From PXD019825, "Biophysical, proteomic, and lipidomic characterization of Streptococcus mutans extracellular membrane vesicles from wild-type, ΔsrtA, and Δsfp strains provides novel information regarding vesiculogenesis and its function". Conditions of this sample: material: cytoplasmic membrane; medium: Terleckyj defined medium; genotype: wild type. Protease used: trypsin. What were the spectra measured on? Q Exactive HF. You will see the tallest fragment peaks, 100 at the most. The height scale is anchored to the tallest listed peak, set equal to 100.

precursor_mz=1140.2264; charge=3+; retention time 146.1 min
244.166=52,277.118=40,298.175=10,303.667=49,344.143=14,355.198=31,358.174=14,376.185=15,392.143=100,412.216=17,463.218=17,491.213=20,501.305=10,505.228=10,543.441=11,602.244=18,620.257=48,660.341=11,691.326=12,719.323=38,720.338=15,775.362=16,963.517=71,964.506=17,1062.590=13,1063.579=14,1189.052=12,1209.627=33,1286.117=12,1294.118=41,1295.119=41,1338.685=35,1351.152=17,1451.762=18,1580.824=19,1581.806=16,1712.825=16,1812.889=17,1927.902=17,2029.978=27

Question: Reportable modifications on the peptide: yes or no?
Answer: Negative.

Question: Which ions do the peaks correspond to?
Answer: 244.166: y2; 501.305: y4; 963.517: y8; 1062.590: y9; 1338.685: y11; 1451.762: y12; 1580.824: y13; 1812.889: y15; 1927.902: y16; 1189.052: y20^2; 1294.118: y22^2; 376.185: b3; 505.228: b4; 620.257: b5; 719.323: b6; 355.198: y3-18; 358.174: b3-18; 602.244: b5-18; 691.326: a6; 277.118: int. FE; 298.175: int. PIS; 344.143: int. EDV; 392.143: int. FED; 412.216: int. PISN; 463.218: int. GYEL; 491.213: int. VFED

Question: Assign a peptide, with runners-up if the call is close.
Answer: {"EVFEDVLPISNFTDTMELEFVGYELKEPK": "98%"}

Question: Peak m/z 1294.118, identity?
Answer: m/z 1294.118 is assigned as y22^2, that is, the last 22 residues (PISNFTDTMELEFVGYELKEPK), charge 2+.